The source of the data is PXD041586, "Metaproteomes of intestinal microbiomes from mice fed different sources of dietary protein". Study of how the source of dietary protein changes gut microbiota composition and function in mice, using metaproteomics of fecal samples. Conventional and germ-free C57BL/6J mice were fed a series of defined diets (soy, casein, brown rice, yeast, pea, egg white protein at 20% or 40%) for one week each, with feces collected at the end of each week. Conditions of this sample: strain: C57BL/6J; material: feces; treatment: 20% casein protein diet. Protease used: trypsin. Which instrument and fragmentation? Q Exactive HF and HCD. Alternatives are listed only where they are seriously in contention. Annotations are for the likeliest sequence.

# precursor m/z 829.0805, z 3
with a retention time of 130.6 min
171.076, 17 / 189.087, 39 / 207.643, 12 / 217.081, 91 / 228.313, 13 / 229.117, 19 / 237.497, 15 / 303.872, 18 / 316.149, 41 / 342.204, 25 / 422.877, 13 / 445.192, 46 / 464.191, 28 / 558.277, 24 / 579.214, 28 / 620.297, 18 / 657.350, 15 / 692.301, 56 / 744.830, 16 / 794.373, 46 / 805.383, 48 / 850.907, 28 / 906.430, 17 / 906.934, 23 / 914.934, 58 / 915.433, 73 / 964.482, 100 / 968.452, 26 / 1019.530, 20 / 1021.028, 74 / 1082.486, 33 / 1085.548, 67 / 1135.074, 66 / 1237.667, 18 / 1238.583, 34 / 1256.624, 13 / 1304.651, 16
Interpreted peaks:
464.191	y3
579.214	y4
692.301	y5
805.383	y6
968.452	y7
1082.486	y8
1238.583	y10
744.830	y12++
794.373	y13++
850.907	y14++
914.934	y15++
964.482	y16++
1021.028	y17++
1085.548	y18++
1135.074	y19++
217.081	b2
316.149	b3
445.192	b4
558.277	b5
657.350	b6
1304.651	b12
906.430	y15-NH3++
189.087	a2
229.117	int EV
906.934	y15-NH3++ isotope
915.433	y15++ isotope
Proposed peptides: {"SEVELVQLVIDGVNYLIDC[+57.0215]ER and a sodium ion in place of a proton (+21.982 Da), position not fixed by the fragments": "very likely"}